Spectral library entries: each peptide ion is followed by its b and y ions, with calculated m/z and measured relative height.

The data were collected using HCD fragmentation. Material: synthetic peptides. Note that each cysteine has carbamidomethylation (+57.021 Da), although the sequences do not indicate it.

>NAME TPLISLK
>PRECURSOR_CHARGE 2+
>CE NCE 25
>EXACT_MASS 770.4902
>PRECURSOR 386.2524
#m/z (Th)|RA [%]|ion
147.113|6.0|y1+
199.108|8.0|b2+
260.197|2.0|y2+
312.192|4.0|b3+
335.729|100.0|y6++
347.229|10.0|y3+
425.276|2.0|b4+
460.313|18.0|y4+
573.397|33.0|y5+
670.450|20.0|y6+
$$$$

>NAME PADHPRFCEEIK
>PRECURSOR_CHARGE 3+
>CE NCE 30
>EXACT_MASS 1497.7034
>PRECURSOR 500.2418
#m/z (Th)|RA [%]|ion
147.113|75.0|y1+
169.097|35.0|b2+
260.197|49.0|y2+
284.124|30.0|b3+
421.183|14.0|b4+
491.245|12.0|y7++
539.771|32.0|y8++
555.743|20.0|b9++
608.301|66.0|y9++
620.264|84.0|b10++
665.814|54.0|y10++
701.333|100.0|y11++
1078.535|9.0|y8+
1239.521|4.0|b10+
$$$$

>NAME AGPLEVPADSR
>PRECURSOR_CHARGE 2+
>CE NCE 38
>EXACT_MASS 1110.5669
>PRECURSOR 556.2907
#m/z (Th)|RA [%]|ion
129.066|2.0|b2+
175.119|10.0|y1+
226.119|23.0|b3+
262.151|54.0|y2+
273.138|2.0|y5++
339.203|3.0|b4+
377.178|4.0|y3+
448.215|3.0|y4+
468.245|4.0|b5+
492.261|2.0|y9++
545.268|100.0|y5+
644.336|51.0|y6+
773.379|52.0|y7+
886.463|20.0|y8+
983.516|1.0|y9+
$$$$